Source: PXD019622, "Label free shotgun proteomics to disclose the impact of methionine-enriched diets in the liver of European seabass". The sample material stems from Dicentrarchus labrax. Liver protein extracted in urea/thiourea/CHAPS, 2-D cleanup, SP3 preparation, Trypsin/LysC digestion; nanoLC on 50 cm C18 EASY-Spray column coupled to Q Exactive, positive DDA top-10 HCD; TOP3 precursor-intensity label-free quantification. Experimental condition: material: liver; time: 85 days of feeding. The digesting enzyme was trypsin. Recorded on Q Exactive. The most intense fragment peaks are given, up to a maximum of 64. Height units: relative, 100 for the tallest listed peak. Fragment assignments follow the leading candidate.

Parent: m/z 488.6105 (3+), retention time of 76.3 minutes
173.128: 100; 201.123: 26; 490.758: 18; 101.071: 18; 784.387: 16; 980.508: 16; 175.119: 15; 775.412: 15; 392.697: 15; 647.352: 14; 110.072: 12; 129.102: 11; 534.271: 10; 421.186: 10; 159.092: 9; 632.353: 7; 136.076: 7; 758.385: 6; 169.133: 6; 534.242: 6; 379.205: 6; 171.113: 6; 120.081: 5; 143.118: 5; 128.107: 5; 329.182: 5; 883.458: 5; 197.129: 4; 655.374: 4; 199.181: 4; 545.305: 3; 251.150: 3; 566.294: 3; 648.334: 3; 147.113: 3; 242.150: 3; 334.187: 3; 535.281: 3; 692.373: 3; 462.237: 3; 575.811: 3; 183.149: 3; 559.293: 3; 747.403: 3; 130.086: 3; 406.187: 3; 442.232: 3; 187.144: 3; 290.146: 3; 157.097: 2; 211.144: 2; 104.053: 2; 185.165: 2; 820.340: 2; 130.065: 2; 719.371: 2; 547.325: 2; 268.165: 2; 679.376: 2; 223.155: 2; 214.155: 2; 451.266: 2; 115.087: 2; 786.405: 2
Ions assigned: 175.119 y1, 406.187 y3, 534.242 y4, 784.387 y6, 392.697 y6²⁺, 883.458 y7, 442.232 y7²⁺, 980.508 y8, 490.758 y8²⁺, 575.811 y10²⁺, 632.353 y11²⁺, 201.123 b2, 173.128 a2, 143.118 LG-CO internal, 169.133 PV-CO internal, 171.113 LG internal, 183.149 LP-CO internal, 197.129 PV internal, 211.144 LP internal, 214.155 LQ-CO internal, 223.155 HL-CO internal, 242.150 LQ internal, 251.150 HL internal, 268.165 GLP internal, 334.187 PVH internal, 101.071 Q immonium, 110.072 H immonium
Top candidate: TVLGLPVHLQAC[Carbamidomethyl]R
ID confidence: 0.99
PTMs: carbamidomethylation on C12
Molecular formula: C64H110N20O17S
Bond coverage: 8 of 12
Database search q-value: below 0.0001
Organism: Dicentrarchus labrax